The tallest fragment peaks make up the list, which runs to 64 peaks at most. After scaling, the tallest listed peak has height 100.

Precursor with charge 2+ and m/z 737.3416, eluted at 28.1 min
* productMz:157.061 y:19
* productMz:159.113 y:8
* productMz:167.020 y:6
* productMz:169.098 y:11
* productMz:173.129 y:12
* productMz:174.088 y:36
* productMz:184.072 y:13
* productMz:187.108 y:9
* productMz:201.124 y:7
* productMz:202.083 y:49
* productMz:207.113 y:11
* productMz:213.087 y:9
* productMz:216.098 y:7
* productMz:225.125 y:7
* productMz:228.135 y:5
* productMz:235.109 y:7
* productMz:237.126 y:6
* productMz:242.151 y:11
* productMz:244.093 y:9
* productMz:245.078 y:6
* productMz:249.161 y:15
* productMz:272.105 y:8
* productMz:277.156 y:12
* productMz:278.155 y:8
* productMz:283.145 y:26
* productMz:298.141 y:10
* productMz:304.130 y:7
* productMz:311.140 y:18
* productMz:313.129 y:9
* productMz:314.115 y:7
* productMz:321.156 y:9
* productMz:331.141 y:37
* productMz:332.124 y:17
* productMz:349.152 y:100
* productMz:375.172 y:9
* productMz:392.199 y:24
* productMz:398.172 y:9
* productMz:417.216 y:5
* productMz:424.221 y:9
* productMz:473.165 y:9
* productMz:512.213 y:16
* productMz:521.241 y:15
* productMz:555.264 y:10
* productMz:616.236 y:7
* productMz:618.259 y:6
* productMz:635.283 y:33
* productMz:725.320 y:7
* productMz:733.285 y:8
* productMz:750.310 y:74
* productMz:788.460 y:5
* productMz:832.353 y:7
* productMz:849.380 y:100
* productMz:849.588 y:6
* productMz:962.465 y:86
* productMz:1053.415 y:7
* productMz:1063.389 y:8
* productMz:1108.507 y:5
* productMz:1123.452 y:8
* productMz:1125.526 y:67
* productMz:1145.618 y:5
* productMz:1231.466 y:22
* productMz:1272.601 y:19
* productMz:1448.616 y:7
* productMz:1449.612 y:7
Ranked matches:
1. NSFYLVDNENMK (prob. 0.99)
PTMs: none
Theoretical neutral mass: 1472.6606 Da
Intensity explained: 76%
Residues the ladder does not order: N1-S2, M11-K12
Peak labels: [(174.09, "a2"), (184.07, "b2-H2O"), (202.08, "b2"), (207.11, "SF-CO internal"), (216.10, "NE-CO internal"), (235.11, "SF internal"), (244.09, "NE internal"), (249.16, "YL-CO internal"), (277.16, "YL internal"), (278.16, "y2"), (283.15, "FY-CO internal"), (311.14, "FY internal"), (321.16, "a3"), (331.14, "b3-H2O"), (332.12, "b3-NH3"), (349.15, "b3"), (375.17, "y3-NH3"), (392.20, "y3"), (398.17, "SFY internal"), (473.17, "DNEN internal"), (512.21, "b4"), (521.24, "y4"), (618.26, "y5-NH3"), (635.28, "y5"), (733.29, "y6-NH3"), (750.31, "y6"), (832.35, "y7-NH3"), (849.38, "y7"), (962.47, "y8"), (1108.51, "y9-NH3"), (1125.53, "y9"), (1272.60, "y10")]

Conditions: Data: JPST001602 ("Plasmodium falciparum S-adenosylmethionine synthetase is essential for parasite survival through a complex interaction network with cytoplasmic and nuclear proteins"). The sample: organism: Plasmodium falciparum; strain: NF54; extract: streptavidin pull-down of biotinylated proteins; method: nanoLC-MS/MS Orbitrap Exploris 480 DDA positive mode. Digestion protease: trypsin. Fragmentation was carried out by HCD.